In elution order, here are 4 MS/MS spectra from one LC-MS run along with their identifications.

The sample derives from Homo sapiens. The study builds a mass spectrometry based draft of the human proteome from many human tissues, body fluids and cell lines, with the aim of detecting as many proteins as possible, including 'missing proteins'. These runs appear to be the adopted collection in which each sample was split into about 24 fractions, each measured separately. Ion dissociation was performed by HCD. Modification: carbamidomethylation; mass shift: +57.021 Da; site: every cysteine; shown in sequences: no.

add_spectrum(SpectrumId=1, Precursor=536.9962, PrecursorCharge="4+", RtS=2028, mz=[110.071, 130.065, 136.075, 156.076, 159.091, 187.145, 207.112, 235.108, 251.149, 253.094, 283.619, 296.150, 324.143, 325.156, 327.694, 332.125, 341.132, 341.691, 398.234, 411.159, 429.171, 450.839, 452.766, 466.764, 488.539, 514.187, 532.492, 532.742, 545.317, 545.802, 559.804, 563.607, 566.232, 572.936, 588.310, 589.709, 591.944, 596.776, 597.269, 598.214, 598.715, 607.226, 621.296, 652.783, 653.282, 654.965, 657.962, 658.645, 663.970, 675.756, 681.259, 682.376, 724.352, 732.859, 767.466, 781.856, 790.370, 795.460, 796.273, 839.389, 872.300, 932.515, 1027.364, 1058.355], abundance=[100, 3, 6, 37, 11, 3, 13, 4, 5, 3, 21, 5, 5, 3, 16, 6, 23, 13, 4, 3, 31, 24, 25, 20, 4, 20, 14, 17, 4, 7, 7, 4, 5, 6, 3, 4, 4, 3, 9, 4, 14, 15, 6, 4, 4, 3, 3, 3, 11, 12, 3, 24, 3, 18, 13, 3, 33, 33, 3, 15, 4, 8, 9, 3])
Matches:
1) LRQFHLHWGSSDDHGSEH: high, 99%
Chemical formula: C93H129N31O29
Precursor neutral mass: 2143.956 Da
Peaks accounted for:
110.071: imm H
156.076: y1
159.091: imm W
251.149: internal HL
253.094: internal DH
283.619: y5 2+
296.150: internal HW-CO
324.143: internal HW
332.125: y6-H2O 2+
341.132: y6 2+
341.691: b5 2+
398.234: b6 2+
411.159: y4-H2O
429.171: y4
450.839: y12 3+
466.764: b7 2+
488.539: y13 3+
514.187: y10 2+
532.492: parent-H2O 4+
532.742: parent-NH3 4+
545.317: b4
559.804: b8 2+
566.232: y5
572.936: b14 3+
588.310: b9 2+
591.944: b15 3+
598.214: y11-H2O 2+
607.226: y11 2+
663.970: b17 3+
675.756: y12 2+
681.259: y6
682.376: b5
724.352: b12-NH3 2+
732.859: b12 2+
767.466: a6
781.856: b13-NH3 2+
790.370: b13 2+
795.460: b6
796.273: y7
932.515: b7
1027.364: y10

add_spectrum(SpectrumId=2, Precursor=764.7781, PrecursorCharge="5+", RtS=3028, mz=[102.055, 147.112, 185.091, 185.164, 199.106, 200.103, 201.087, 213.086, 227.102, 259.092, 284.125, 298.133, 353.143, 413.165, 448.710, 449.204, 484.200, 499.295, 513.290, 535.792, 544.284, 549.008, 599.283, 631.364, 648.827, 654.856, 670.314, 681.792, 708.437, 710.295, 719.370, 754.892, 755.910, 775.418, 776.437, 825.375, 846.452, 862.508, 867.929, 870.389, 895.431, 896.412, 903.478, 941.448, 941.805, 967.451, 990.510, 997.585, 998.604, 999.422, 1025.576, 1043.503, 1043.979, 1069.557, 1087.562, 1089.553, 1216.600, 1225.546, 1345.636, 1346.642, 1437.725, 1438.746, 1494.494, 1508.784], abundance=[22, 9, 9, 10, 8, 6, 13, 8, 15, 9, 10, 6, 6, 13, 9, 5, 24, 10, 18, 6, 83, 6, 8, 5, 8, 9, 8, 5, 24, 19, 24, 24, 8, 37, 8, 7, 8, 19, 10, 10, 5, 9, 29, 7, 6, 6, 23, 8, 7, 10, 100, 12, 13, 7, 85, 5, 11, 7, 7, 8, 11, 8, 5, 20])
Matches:
1) IVERPLPGYPDAEAPEPSSAGAQAAEEPSGAGSEELIK: fairly high, 90%
Chemical formula: C165H259N43O61
Precursor neutral mass: 3818.854 Da
Peaks accounted for:
102.055: imm E
147.112: y1
185.091: internal PS
185.164: a2
199.106: internal PE-CO
200.103: internal AQ
201.087: internal AE
213.086: internal PD
227.102: internal PE
259.092: internal EE
284.125: internal PDA
413.165: internal PDAE
484.200: internal PDAEA
513.290: b9 2+
544.284: y11 2+
631.364: y5
654.856: b12 2+
708.437: b6
719.370: b13 2+
754.892: b14 2+
775.418: y7
846.452: y8
862.508: b8
867.929: b16 2+
903.478: y9
990.510: y10
997.585: a9
1025.576: b9
1043.503: y22 2+
1069.557: y11-H2O
1087.562: y11
1216.600: y12
1345.636: y13
1346.642: y13 iso1
1437.725: b13
1508.784: b14

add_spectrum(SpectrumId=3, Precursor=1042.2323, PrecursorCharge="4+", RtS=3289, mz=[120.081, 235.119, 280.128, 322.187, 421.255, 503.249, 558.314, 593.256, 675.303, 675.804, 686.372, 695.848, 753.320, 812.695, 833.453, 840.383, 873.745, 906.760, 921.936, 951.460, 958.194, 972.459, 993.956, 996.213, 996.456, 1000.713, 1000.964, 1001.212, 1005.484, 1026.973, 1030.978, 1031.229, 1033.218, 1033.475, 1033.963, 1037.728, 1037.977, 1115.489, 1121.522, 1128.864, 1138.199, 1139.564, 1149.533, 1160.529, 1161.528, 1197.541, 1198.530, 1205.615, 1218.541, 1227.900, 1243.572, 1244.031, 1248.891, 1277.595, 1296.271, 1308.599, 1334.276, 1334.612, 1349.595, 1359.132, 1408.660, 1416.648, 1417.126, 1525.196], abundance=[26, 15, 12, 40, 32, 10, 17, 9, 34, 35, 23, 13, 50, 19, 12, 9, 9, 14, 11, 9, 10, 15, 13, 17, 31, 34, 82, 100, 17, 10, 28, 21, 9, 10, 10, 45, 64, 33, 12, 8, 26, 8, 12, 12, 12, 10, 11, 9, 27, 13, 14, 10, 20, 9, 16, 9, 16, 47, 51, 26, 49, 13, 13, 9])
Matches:
1) AIHVHQFGDLSQGCESTGPHYNPLAVPHPQHPGDFGNF with an M+1 precursor: fairly high, 85%
2) AIHVHQFGDLSQGCESTGPHYN[+0.9840]PLAVPHPQHPGDFGNF: very low, 5%
Deamidation and a 13C precursor both add about 1 Da.
Chemical formula: C186H262N54O55S
Precursor neutral mass: 4164.900 Da (M+1 peak)
Peaks accounted for (top candidate):
120.081: imm F
235.119: internal PH
280.128: y2
322.187: b3
421.255: b4
503.249: b9 2+
558.314: b5
675.303: y12 2+
675.804: y12 2+ iso1
686.372: b6
695.848: b13 2+
753.320: y7
812.695: b22 3+
833.453: b7
840.383: b15 2+
1005.484: b9
1037.728: parent-NH3 4+
1037.977: parent-NH3 4+ iso1
1115.489: y10
1138.199: b31 3+
1149.533: y21 2+
1160.529: y32 3+
1161.528: b21 2+
1205.615: b11
1218.541: b22 2+
1227.900: b34 3+
1243.572: y23 2+
1248.891: y34 3+
1349.595: y12
1359.132: b25 2+
1408.660: b26 2+
1416.648: y26 2+

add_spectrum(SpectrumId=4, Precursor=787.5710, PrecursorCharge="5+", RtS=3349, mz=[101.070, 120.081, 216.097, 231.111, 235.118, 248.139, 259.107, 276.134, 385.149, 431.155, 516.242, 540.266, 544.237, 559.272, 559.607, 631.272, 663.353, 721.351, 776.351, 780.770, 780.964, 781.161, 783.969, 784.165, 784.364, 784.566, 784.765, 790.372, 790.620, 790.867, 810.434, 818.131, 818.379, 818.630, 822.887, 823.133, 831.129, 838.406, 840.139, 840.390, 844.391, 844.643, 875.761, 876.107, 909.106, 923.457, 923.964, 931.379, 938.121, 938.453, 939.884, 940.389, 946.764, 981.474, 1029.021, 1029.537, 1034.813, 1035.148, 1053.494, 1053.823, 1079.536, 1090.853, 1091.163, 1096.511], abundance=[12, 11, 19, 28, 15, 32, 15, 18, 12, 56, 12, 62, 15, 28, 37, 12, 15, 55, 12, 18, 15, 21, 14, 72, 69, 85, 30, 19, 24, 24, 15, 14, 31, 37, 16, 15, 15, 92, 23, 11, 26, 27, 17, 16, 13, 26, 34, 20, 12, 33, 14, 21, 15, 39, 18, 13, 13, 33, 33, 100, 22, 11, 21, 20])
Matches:
1) QFGDLSQGCESTGPHYNPLAVPHPQHPGDFGNFAVR: fairly high, 90%
Chemical formula: C174H249N51O53S
Precursor neutral mass: 3932.819 Da
Peaks accounted for:
101.070: a1
120.081: imm F
216.097: internal SQ
235.118: internal PH
248.139: a2
259.107: b2-NH3
276.134: b2
431.155: b4-NH3
540.266: y10 2+
544.237: b5-NH3
559.272: y15 3+
559.607: y15 3+ iso1
631.272: b6-NH3
663.353: y6
721.351: y13 2+
776.351: b7
783.969: parent-H2O 5+
784.165: parent-NH3 5+
784.364: parent-NH3 5+ iso1
784.566: parent-NH3 5+ iso2
784.765: parent-NH3 5+ iso3
810.434: y7
838.406: y15 2+
909.106: y25 3+
923.457: y17 2+
923.964: y17 2+ iso1
931.379: b17-NH3 2+
938.121: y26 3+
938.453: y26 3+ iso1
939.884: b17 2+
940.389: b17 2+ iso1
1053.494: y29 3+
1053.823: y29 3+ iso1
1079.536: y10
1091.163: b30 3+